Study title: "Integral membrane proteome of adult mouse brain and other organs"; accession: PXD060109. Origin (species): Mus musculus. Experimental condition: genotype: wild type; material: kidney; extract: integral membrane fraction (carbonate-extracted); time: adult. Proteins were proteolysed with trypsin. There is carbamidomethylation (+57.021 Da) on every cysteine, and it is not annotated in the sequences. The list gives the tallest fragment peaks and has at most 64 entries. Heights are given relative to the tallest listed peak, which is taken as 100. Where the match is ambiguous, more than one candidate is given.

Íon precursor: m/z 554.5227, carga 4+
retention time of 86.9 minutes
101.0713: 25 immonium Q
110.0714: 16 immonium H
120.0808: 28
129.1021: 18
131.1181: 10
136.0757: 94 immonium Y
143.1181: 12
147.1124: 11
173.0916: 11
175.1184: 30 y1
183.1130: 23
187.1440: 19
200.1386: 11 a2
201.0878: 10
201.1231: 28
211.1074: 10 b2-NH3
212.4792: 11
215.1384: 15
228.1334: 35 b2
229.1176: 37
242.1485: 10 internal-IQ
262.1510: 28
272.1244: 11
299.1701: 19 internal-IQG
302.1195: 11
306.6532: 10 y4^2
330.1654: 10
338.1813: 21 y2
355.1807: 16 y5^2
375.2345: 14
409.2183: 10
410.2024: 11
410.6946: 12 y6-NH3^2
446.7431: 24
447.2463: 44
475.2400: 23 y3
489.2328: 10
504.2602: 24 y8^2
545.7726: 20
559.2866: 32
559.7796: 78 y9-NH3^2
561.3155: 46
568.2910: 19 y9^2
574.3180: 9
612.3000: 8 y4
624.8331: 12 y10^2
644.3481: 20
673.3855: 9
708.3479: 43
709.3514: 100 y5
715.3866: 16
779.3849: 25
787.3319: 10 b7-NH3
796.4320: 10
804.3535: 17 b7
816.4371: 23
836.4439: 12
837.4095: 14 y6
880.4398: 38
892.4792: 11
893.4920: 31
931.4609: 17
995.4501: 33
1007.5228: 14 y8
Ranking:
1. LNLNSDM[Oxidation]YIQGLQPHHYR (99%)
Precursor error: -1.0 ppm | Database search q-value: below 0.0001
Probably co-isolated: LDTAM[Oxidation]WLSR/2 at m/z 554.78, with b2 229.1176, y2 262.1510, b3 330.1654, y3 375.2345, y4 561.3155, y5 708.3479, y6 779.3849